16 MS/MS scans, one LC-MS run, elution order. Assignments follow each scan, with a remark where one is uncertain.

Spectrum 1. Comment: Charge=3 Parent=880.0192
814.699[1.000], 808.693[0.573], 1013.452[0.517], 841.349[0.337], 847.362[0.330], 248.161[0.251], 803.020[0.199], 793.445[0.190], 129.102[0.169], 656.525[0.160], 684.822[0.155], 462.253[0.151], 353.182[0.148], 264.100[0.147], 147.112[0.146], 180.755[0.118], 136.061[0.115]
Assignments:
* 147.112 = y1 +K
* 248.161 = y2 +T
* 462.253 = y4 +DV
* 841.349 = b7
* 129.102 = y1-H2O
* 684.822 = y12-H3PO4++
* 847.362 = precursor-H3PO4+++
Possible peptides:
#1 ETS[+79.9663]VSKEDTDHEEKAS[+79.9663]NEDVTK (0.15)
#2 ETSVS[+79.9663]KEDTDHEEKAS[+79.9663]NEDVTK (0.15)
#3 ET[+79.9663]SVSKEDTDHEEKAS[+79.9663]NEDVTK (0.10)

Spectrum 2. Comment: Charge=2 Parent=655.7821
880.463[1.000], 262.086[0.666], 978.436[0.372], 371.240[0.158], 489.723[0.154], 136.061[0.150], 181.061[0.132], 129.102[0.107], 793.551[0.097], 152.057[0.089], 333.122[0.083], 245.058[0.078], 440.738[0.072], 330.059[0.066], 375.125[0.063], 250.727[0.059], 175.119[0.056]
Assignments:
* 175.119 = y1 +R
* 371.240 = y3 +PV
* 978.436 = y8
* 489.723 = y8++
* 262.086 = b2 +NM[+15.9949]
* 333.122 = b3 +A
* 880.463 = y8-H3PO4
* 440.738 = y8-H3PO4++
* 245.058 = b2-NH3
Possible peptides:
#1 NM[+15.9949]APSQQS[+79.9663]PVR (0.75)
#2 NM[+15.9949]APS[+79.9663]QQSPVR (0.10)
Protein: Abl interactor 2 (ABI2, Q9NYB9); Organism: Homo sapiens

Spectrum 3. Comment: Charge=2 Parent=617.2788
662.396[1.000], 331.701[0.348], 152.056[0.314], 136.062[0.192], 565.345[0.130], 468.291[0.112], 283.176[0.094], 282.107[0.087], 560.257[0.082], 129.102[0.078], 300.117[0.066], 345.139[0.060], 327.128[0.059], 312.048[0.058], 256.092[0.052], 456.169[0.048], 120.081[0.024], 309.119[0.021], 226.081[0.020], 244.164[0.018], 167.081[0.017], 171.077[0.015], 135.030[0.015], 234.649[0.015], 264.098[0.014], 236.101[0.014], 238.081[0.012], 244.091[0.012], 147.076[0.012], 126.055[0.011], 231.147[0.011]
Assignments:
* 468.291 = y4
* 565.345 = y5 +P
* 283.176 = y5++
* 662.396 = y6 +P
* 331.701 = y6++
* 244.091 = b3-H3PO4
* 345.139 = b4-H3PO4
* 147.076 = a2
Possible peptides:
#1 SSS[+79.9663]TEPPPPVR (0.40)
#2 S[+79.9663]SSTEPPPPVR (0.20)
#3 SS[+79.9663]STEPPPPVR (0.20)
#4 SSST[+79.9663]EPPPPVR (0.15)
Protein: Cleavage and polyadenylation specificity factor subunit 7 (CPSF7, Q8N684); Organism: Homo sapiens

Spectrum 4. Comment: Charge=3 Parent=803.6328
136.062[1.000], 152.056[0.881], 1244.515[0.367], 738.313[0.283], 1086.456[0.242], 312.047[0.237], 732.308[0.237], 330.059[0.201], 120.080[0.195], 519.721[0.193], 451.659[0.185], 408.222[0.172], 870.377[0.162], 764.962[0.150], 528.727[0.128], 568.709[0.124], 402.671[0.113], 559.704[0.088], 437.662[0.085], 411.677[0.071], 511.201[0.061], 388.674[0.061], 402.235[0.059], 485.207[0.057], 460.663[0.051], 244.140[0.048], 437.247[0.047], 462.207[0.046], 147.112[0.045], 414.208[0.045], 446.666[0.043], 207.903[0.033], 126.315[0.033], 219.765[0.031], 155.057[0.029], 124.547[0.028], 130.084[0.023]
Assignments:
* 147.112 = y1 +K
* 408.222 = y4 +GGF
* 870.377 = y8
* 1086.456 = y10 +SE
* 1244.515 = y12 +SA
* 244.140 = b2 +RS
* 130.084 = y1-NH3
* 414.208 = b4-H3PO4
* 460.663 = b8-H3PO4++
* 120.080 = imm. F
Possible peptides:
#1 RSS[+79.9663]TSS[+79.9663]DHFSASEC[+57.0215]SSQGGFK (0.25)
#2 RSST[+79.9663]SS[+79.9663]DHFSASEC[+57.0215]SSQGGFK (0.15)
#3 RSS[+79.9663]TS[+79.9663]SDHFSASEC[+57.0215]SSQGGFK (0.15)
#4 RSST[+79.9663]S[+79.9663]SDHFSASEC[+57.0215]SSQGGFK (0.10)

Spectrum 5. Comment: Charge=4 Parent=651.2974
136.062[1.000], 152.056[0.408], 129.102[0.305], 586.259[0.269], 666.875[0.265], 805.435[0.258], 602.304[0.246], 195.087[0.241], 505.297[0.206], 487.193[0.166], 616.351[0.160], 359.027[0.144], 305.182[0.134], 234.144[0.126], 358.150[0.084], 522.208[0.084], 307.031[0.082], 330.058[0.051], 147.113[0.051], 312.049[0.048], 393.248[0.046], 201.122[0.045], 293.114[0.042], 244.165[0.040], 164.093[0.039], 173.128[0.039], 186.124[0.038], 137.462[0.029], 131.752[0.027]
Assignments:
* 147.113 = y1 +K
* 234.144 = y2 +S
* 305.182 = y3 +A
* 505.297 = y5 +SL
* 805.435 = y9
* 616.351 = y13++
* 666.875 = y14++ +T
* 195.087 = b2 +GH
* 358.150 = b3 +Y
* 487.193 = b4 +E
* 586.259 = b5 +V
* 129.102 = y1-H2O
* 201.122 = y4-NH3++
* 522.208 = b10-H3PO4++
* 186.124 = int(GK)
* 293.114 = int(YE)
Possible peptides:
#1 GHYEVTGS[+79.9663]DDETGKLQGSGVSLASK (0.70)
#2 GHYEVT[+79.9663]GSDDETGKLQGSGVSLASK (0.25)
Protein: Neuroblast differentiation-associated protein AHNAK (AHNAK, Q09666); Organism: Homo sapiens

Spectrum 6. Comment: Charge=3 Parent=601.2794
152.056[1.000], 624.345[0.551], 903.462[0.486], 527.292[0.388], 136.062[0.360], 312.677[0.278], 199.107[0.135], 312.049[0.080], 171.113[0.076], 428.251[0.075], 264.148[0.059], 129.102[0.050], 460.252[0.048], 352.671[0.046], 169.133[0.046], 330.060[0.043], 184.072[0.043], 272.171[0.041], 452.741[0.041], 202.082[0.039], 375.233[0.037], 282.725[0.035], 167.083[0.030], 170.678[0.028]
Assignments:
* 272.171 = y2 +PR
* 527.292 = y5 +PGT
* 264.148 = y5++
* 624.345 = y6 +P
* 312.677 = y6++
* 202.082 = b2 +NS
* 184.072 = b2-H2O
Possible peptides:
#1 NSPNNISGIS[+79.9663]NPPGTPR (0.70)
#2 NSPNNIS[+79.9663]GISNPPGTPR (0.15)
Protein: Single-stranded DNA-binding protein 3 (SSBP3, Q9BWW4); Organism: Homo sapiens

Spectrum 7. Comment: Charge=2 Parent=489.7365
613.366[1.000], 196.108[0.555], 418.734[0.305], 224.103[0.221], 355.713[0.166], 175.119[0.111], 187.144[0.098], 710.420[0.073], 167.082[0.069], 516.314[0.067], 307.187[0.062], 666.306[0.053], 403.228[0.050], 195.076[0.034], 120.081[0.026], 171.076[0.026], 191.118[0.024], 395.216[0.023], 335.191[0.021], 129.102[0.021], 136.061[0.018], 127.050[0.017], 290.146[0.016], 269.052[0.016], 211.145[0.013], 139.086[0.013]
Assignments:
* 175.119 = y1 +R
* 290.146 = y2 +D
* 403.228 = y3 +L
* 516.314 = y4 +L
* 613.366 = y5 +P
* 307.187 = y5++
* 710.420 = y6 +P
* 355.713 = y6++
* 269.052 = b2 +TS[+79.9663]
* 171.076 = b2-H3PO4
* 211.145 = int(PL)
Possible peptides:
#1 TS[+79.9663]PPLLDR (0.75)
#2 T[+79.9663]SPPLLDR (0.20)
Protein: Serine/arginine repetitive matrix protein 2 (SRRM2, Q9UQ35); Organism: Homo sapiens

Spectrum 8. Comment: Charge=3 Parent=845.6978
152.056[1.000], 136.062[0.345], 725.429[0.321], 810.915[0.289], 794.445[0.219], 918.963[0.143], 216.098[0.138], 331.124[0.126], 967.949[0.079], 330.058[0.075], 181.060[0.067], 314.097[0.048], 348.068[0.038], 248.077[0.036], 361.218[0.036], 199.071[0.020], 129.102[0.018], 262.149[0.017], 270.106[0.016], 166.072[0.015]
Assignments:
* 262.149 = y2 +SR
* 361.218 = y3 +V
* 725.429 = y7
* 216.098 = b2 +SQ
* 331.124 = b3 +D
* 794.445 = y8-H3PO4
* 810.915 = y16-H3PO4++
* 967.949 = y18-H3PO4++
* 199.071 = b2-NH3
* 314.097 = b3-NH3
Possible peptides:
#1 SQDATFS[+79.9663]PGSEQAEKS[+79.9663]PGPIVSR (0.85)
Protein: Zinc finger C3HC-type protein 1 (ZC3HC1, Q86WB0); Organism: Homo sapiens

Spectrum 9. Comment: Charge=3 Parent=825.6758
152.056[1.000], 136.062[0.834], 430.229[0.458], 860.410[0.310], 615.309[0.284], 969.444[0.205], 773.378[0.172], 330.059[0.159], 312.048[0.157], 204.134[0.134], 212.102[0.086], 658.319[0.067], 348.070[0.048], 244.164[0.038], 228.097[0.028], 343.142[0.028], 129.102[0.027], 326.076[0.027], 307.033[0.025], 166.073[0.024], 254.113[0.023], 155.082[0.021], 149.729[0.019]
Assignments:
* 204.134 = y2 +GK
* 430.229 = y4 +PE
* 615.309 = y7 +GGA
* 773.378 = y9 +SA
* 860.410 = y10 +S
* 658.319 = y15++
* 326.076 = b3 +TGS[+79.9663]
* 129.102 = y1-H2O
* 228.097 = b3-H3PO4
* 212.102 = int(PGG)
* 343.142 = int(PGGM)
Possible peptides:
#1 TGS[+79.9663]PSSSASAC[+57.0215]SPGGMLSSAGGAPEGK (0.70)
#2 T[+79.9663]GSPSSSASAC[+57.0215]SPGGMLSSAGGAPEGK (0.05)
#3 TGSPSSSASAC[+57.0215]S[+79.9663]PGGMLSSAGGAPEGK (0.05)

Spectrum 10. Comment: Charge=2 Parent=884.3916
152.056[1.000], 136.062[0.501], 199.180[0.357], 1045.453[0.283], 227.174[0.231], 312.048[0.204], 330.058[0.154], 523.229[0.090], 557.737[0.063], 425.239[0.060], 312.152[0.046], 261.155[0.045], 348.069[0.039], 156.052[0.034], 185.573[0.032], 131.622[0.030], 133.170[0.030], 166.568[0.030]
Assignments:
* 261.155 = y2 +NK
* 1045.453 = y8
* 523.229 = y8++
* 227.174 = b2 +LI
* 557.737 = y9-H3PO4++
* 425.239 = b4-H2O
* 199.180 = a2
Possible peptides:
#1 LIESLS[+79.9663]PDFC[+57.0215]HQNK (0.80)
#2 LIES[+79.9663]LSPDFC[+57.0215]HQNK (0.10)
Protein: WD repeat and coiled-coil-containing protein (WDCP, Q9H6R7); Organism: Homo sapiens

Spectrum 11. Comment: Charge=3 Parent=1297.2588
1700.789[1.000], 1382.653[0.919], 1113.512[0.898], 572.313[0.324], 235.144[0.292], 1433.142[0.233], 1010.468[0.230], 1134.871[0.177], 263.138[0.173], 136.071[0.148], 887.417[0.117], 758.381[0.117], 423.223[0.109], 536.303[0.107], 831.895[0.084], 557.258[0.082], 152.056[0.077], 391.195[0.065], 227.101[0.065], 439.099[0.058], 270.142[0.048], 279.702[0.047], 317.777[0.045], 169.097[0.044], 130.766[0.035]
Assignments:
* 572.313 = y5
* 758.381 = y7 +GE
* 887.417 = y8 +E
* 1113.512 = y10 +PE
* 557.258 = y10++
* 1382.653 = y13 +PAT
* 263.138 = b2 +YV
* 391.195 = b3 +Q
* 235.144 = a2
* 169.097 = int(PA)
* 227.101 = int(PE)
* 270.142 = int(PAT)
* 423.223 = int(PPEV)
* 536.303 = int(PPEVI)
Possible peptides:
#1 YVQPPEVIGPMRPEQFS[+79.9663]DEVEPATPEEGEPATQR (0.60)

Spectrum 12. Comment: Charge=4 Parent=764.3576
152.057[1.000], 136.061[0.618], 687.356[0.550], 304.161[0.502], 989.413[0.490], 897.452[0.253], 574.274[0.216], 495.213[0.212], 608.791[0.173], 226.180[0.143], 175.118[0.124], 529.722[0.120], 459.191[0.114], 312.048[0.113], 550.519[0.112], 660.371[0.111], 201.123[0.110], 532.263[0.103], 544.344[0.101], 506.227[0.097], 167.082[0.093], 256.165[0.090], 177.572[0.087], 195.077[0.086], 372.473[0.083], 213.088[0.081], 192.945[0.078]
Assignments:
* 175.118 = y1 +R
* 304.161 = y2 +E
* 506.227 = y4 +SD
* 989.413 = y8
* 495.213 = y8++
* 574.274 = b5
* 687.356 = b6 +I
* 529.722 = y9-H3PO4++
* 897.452 = y16-H3PO4++
* 213.088 = int(PD)
Possible peptides:
#1 AHLDHIPDYTPPLLTTIS[+79.9663]PEQESDER (0.75)
#2 AHLDHIPDYT[+79.9663]PPLLTTISPEQESDER (0.05)

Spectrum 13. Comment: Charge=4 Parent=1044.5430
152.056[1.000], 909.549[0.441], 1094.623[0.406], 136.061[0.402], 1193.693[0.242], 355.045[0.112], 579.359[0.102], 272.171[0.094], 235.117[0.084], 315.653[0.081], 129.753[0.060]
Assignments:
* 272.171 = y2 +PR
* 909.549 = y8
* 1094.623 = y10 +NA
* 1193.693 = y11 +V
Possible peptides:
#1 KPGT[+79.9663]PLPPPATSPSSPRPLS[+79.9663]PVPHVNNVVNAPLSINIPR (0.10)
#2 KPGT[+79.9663]PLPPPATS[+79.9663]PSSPRPLSPVPHVNNVVNAPLSINIPR (0.10)
#3 KPGT[+79.9663]PLPPPATSPSS[+79.9663]PRPLSPVPHVNNVVNAPLSINIPR (0.10)
#4 KPGTPLPPPATS[+79.9663]PSSPRPLS[+79.9663]PVPHVNNVVNAPLSINIPR (0.05)

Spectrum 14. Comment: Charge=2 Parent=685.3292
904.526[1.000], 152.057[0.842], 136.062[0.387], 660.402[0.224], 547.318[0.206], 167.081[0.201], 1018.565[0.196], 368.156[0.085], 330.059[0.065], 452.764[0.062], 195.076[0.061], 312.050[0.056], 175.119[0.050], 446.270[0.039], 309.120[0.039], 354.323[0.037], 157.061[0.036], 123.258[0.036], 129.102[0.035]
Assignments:
* 175.119 = y1 +R
* 446.270 = y4 +GLT
* 547.318 = y5 +T
* 660.402 = y6 +I
* 904.526 = y8 +PF
* 452.764 = y8++
* 1018.565 = y9 +N
* 157.061 = b2-H3PO4
* 368.156 = b4-H3PO4
Possible peptides:
#1 SS[+79.9663]PNPFITGLTR (0.80)
#2 S[+79.9663]SPNPFITGLTR (0.20)
Protein: Synaptojanin-1 (SYNJ1, O43426); Organism: Homo sapiens

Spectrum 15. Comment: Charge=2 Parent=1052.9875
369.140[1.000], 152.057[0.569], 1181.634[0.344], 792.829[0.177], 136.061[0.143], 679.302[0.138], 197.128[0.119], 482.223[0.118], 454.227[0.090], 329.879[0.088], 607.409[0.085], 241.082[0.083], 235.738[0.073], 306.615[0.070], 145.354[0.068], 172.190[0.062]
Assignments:
* 241.082 = b2 +[-17.0265]-QE
* 369.140 = b3 +Q
* 482.223 = b4 +I
* 1181.634 = y11-H3PO4
* 679.302 = b6-H2O
* 454.227 = a4
Possible peptides:
#1 [-17.0265]-QEQINTEPLEDTVLS[+79.9663]PTK (0.45)
#2 [-17.0265]-QEQINTEPLEDTVLSPT[+79.9663]K (0.15)

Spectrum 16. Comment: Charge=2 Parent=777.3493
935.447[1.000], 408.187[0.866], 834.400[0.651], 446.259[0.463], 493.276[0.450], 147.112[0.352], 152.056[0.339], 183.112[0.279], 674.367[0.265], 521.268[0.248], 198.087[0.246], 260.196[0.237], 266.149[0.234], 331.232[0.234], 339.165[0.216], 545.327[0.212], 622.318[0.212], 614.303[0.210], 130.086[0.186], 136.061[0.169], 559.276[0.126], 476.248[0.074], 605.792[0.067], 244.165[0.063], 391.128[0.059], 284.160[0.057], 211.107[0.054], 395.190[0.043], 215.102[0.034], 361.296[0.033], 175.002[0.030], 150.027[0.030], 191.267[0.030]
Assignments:
* 147.112 = y1 +K
* 260.196 = y2 +L
* 331.232 = y3 +A
* 446.259 = y4 +D
* 545.327 = y5 +V
* 674.367 = y6 +E
* 834.400 = y7 +C[+57.0215]
* 935.447 = y8 +T
* 211.107 = b2 +[-17.0265]-QV
* 339.165 = b3 +Q
* 130.086 = y1-NH3
* 559.276 = y10-H3PO4++
* 408.187 = b4-H3PO4
* 521.268 = b5-H3PO4
* 622.318 = b6-H3PO4
* 183.112 = a2
* 215.102 = int(VD)
* 391.128 = int(TC[+57.0215]E)
Possible peptides:
#1 [-17.0265]-QVQS[+79.9663]LTC[+57.0215]EVDALK (0.99)
Protein: Vimentin (VIM, P08670); Organism: Homo sapiens

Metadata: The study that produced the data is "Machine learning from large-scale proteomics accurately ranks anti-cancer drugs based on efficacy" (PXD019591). Organism of origin: Homo sapiens. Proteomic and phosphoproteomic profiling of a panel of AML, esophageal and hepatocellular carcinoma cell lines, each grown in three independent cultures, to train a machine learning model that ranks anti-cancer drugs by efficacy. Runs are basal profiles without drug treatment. Conditions of this sample: material: cancer cell line. Proteins were proteolysed with trypsin. Acquired on Q Exactive Plus.